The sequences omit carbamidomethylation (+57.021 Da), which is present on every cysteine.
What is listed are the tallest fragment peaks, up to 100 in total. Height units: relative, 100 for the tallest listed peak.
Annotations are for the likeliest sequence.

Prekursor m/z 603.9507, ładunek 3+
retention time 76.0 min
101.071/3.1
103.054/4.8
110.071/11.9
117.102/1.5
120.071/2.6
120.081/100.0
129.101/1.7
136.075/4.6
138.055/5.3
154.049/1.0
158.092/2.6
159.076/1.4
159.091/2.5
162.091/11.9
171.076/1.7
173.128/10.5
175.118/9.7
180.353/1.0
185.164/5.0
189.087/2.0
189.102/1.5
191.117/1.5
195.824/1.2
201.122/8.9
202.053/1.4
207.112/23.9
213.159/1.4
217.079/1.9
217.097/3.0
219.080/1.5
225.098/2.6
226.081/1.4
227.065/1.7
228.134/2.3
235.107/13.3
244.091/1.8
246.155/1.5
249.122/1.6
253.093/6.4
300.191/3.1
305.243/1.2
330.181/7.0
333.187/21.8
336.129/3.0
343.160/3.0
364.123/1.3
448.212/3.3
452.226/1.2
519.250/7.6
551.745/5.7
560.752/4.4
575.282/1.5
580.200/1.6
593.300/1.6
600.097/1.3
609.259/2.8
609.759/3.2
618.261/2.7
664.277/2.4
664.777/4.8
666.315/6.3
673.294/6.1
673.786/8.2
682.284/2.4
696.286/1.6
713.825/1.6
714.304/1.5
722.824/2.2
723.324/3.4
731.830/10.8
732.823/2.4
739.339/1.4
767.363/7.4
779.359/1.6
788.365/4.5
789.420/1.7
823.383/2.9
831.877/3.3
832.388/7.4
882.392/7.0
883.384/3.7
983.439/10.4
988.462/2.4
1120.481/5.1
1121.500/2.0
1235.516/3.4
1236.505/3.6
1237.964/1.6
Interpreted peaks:
  175.118 y1 +R
  246.155 y2 +A
  333.187 y3 +S
  448.212 y4 +D
  519.250 y5 +A
  666.315 y6 +F
  767.363 y7 +T
  882.392 y8 +D
  983.439 y9 +T
  1120.481 y10 +H
  560.752 y10^2
  1235.516 y11 +D
  618.261 y11^2
  682.284 y12^2 +Q
  731.830 y13^2 +V
  788.365 y14^2 +I
  831.877 y15^2 +S
  235.107 b2 +FS
  739.339 b13^2
  158.092 y1-17
  551.745 y10-18^2
  609.259 y11-18^2
  609.759 y11-17^2
  673.786 y12-17^2
  722.824 y13-18^2
  723.324 y13-17^2
  779.359 y14-18^2
  823.383 y15-17^2
  217.097 b2-18
  330.181 b3-18
  673.294 b12-17^2
  207.112 a2
  159.076 internal SA
  173.128 internal SI-28
  185.164 internal IV-28
  189.087 internal TD-28
  201.122 internal SI
  213.159 internal IV
  217.079 internal TD
  225.098 internal DH-28
  228.134 internal VQ
  244.091 internal QD
  249.122 internal TF
  253.093 internal DH
  300.191 internal SIV
  343.160 internal VQD
  101.071 imm Q
  110.071 imm H
  120.081 imm F
Peptide candidates:
  FSIVQDHTDTFADSAR: confident
Modified residues: none
Molecular formula: C78H116N22O28
Theoretical neutral mass: 1808.8329 Da
Error: -1.5 ppm
Bond coverage: 15 of 15

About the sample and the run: Peptides were produced with trypsin as the protease. MS2 spectra: HCD, acquired on Q Exactive.